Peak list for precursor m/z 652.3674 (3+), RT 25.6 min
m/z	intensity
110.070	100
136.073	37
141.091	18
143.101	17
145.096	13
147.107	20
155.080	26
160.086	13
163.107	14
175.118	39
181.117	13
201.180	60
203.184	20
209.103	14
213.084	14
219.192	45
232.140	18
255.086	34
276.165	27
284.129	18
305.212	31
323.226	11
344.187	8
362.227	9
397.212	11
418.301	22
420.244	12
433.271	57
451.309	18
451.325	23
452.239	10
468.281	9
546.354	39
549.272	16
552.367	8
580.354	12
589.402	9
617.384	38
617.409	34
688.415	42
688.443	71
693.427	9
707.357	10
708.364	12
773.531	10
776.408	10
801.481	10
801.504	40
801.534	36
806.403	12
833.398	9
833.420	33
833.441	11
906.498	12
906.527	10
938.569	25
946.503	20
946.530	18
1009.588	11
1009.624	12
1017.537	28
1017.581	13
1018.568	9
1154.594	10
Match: (itraq8)-QLAALHALGNISGETR (prob. 0.99)
Modified residues: an iTRAQ 8-plex tag on the N-terminus; Calculated mass: 1954.0903 Da; Error: -5.1 ppm; Explained intensity: 42%; Order not shown by the fragments: G9-I11, S12-E14
Peaks accounted for: 110.070 -> imm(H), 688.443 -> b4, 433.271 -> b1, 801.504 -> b5, 546.354 -> b2, 175.118 -> y1, 617.384 -> b3, 833.420 -> y8, 305.212 -> tag ion, 1017.537 -> y10, 276.165 -> y2, 938.569 -> b6, 946.503 -> y9, 549.272 -> y5, 1009.624 -> b7, 1154.594 -> y11, 589.402 -> a3

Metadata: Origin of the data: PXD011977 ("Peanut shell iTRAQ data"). Derived from Arachis hypogaea. Recorded for this sample: run type: fraction series; material: shell; extract: high-pH reversed-phase peptide fraction; itraq channels: mixed treatment conditions. The enzyme used for digestion was trypsin. Note that the instrument was TripleTOF 5600.